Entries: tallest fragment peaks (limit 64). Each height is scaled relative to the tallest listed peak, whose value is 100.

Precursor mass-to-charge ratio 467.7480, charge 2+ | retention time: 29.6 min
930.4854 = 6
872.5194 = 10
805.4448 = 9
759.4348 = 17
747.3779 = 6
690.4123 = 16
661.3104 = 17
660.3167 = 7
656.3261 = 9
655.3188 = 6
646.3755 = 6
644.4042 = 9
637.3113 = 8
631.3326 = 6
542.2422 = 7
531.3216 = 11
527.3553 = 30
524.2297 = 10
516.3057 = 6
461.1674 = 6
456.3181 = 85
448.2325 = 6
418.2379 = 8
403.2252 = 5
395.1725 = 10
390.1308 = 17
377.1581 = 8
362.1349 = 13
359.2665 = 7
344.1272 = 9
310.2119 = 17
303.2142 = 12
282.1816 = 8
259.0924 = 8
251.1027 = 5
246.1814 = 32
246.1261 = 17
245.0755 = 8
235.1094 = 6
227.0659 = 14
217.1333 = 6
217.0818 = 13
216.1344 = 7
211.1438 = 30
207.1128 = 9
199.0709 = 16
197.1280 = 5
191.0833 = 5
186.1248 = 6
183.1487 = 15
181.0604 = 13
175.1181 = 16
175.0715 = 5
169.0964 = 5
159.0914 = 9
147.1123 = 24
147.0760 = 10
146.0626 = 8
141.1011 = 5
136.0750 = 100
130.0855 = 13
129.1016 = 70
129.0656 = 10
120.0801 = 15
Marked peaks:
129.1016,y1-H2O
130.0855,y1-NH3
136.0750,immonium Y
141.1011,internal AP-CO
147.1123,y1
169.0964,internal AP
183.1487,internal PL-CO
207.1128,internal YA-CO
211.1438,internal PL
217.0818,a2
227.0659,b2-H2O
235.1094,internal YA
245.0755,b2
246.1814,y2
282.1816,internal APL
310.2119,internal PLV
359.2665,y3
390.1308,b3-H2O
403.2252,y7++
456.3181,y4
461.1674,b4-H2O
527.3553,y5
690.4123,y6
805.4448,y7
Proposed sequence: EDYAPLVK (confidence 0.99)
Monoisotopic mass: 933.4807 Da; Error: +0.7 ppm; Intensity explained: 60%; Taxon: Mus musculus; Precursor neutral mass: 933.481 Da; Order taken from the database: none

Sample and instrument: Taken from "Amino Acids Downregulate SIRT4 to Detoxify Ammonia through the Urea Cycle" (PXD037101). Species sampled: Mus musculus. Conditions of this sample: material: liver; extract: carbamyl-lysine peptide immunoenrichment. Protein digestion was performed with trypsin. The instrument in this experiment was Orbitrap Fusion Lumos; ions were fragmented by HCD.